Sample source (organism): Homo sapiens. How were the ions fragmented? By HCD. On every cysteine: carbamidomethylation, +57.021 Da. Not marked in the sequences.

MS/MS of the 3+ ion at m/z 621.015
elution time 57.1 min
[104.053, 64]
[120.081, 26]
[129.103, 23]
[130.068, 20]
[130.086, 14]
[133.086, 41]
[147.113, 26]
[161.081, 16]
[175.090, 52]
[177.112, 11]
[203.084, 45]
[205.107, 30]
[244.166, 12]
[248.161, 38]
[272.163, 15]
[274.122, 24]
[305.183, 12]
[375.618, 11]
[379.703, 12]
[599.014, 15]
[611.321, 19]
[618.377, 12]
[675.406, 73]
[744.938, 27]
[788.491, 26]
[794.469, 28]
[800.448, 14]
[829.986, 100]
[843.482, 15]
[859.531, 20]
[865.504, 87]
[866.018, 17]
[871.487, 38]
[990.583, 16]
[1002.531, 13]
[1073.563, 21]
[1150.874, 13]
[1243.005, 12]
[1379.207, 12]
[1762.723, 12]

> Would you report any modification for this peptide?
No, there is none to report.

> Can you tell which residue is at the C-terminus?
Lysine [K].

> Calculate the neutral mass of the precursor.
1860.023 Da, from (m/z − 1.00728) × 3.

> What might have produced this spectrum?
1) MAAVQRTLMALGSLAVTK: near certain, 99%

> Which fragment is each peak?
[(104.053, "imm. M"), (129.103, "y1-18"), (130.086, "y1-17"), (147.113, "y1"), (175.090, "a2"), (203.084, "b2"), (248.161, "y2"), (272.163, "int SLA"), (274.122, "b3"), (379.703, "b7^2+"), (618.377, "y6"), (675.406, "y7"), (744.938, "y14^2+"), (788.491, "y8"), (794.469, "y15^2+"), (829.986, "y16^2+"), (859.531, "y9"), (865.504, "y17^2+"), (871.487, "b8"), (1002.531, "b9"), (1073.563, "b10")]